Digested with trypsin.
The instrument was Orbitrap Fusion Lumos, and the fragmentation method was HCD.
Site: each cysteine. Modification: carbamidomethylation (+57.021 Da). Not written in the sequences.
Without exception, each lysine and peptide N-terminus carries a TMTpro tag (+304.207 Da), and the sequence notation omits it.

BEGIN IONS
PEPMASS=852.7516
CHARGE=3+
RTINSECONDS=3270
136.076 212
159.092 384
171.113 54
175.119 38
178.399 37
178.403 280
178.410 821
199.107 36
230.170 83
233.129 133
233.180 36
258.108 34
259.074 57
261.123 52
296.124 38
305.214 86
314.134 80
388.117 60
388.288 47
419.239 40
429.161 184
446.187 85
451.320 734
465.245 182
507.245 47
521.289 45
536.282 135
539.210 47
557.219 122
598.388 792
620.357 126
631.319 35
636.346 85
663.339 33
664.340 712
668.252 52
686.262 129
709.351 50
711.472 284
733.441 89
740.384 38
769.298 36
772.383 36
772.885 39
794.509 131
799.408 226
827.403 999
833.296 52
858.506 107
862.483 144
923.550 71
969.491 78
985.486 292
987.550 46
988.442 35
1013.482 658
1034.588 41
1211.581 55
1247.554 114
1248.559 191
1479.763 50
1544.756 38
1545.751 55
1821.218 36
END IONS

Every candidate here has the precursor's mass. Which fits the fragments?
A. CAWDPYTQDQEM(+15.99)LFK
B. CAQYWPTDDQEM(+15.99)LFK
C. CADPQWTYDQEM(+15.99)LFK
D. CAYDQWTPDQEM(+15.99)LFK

Answer B: CAQYWPTDDQEM(+15.99)LFK. Looking at matched b and y ions, we get 7 for A, 12 for B, 7 for C and 8 for D.

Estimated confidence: near certain
Marked peaks:
* 136.076 = Imm-Y
* 159.092 = Imm-W
* 171.113 = int(PT-28)
* 199.107 = int(PT)
* 258.108 = int(QE)
* 296.124 = int(PTD-18)
* 305.214 = intact tag
* 314.134 = int(PTD)
* 429.161 = int(PTDD)
* 451.320 = y1
* 465.245 = b1
* 536.282 = b2
* 557.219 = int(PTDDQ)
* 598.388 = y2
* 636.346 = a3
* 664.340 = b3
* 686.262 = int(PTDDQE)
* 711.472 = y3
* 740.384 = y10-64^2+
* 772.383 = y10^2+
* 772.885 = y10^2+ isotope
* 794.509 = y4-64
* 799.408 = a4
* 827.403 = b4
* 858.506 = y4
* 923.550 = y5-64
* 985.486 = a5
* 987.550 = y5
* 1013.482 = b5
* 1211.581 = b7
* 1479.763 = y10-64